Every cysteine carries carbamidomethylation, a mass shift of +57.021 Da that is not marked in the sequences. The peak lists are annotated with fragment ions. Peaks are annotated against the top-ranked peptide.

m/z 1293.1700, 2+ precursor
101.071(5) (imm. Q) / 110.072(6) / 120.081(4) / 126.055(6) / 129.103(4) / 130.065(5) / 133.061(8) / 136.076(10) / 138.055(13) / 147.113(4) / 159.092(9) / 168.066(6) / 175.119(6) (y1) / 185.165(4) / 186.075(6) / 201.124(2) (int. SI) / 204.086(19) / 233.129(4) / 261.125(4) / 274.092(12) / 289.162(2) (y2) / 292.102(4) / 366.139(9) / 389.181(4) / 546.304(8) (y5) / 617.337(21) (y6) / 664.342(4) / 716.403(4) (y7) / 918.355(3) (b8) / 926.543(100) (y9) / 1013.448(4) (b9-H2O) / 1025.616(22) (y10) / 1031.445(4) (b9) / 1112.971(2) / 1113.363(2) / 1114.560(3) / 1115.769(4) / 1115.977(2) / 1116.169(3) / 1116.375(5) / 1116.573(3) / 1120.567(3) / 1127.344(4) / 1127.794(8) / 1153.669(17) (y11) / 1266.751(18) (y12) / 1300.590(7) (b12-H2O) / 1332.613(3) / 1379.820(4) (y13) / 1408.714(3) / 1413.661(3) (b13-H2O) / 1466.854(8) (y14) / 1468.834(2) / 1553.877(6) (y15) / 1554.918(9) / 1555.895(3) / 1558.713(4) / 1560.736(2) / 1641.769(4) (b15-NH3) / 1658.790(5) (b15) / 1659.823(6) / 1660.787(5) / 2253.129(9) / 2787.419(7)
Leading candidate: TSIEDQDELSSLLQVPLVAGTVNR picked at isotope +1
Confidence: 90%
Modifications: none | Elemental formula: C110H186N30O41 | Intensity explained: 51% | Backbone bonds with an ion: 13 of 23 | Source protein: Eukaryotic translation initiation factor 6 (EIF6, A0A1D5PNG3) | Residues: 165-188 | Protein's organism: Gallus gallus | Measured neutral mass: 2584.325 Da (M+1 peak) | Order not fixed by the main ion series: T1-E8, P16-L17, G20-V22

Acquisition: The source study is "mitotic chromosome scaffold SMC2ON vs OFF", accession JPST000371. Sample from Gallus gallus. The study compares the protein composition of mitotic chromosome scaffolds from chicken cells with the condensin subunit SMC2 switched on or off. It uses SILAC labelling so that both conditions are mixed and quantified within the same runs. The sample: material: mitotic chromosome scaffold; silac mix: SMC2 on versus SMC2 off. The protease used was trypsin. Mass spectrometer used: LTQ Orbitrap Velos.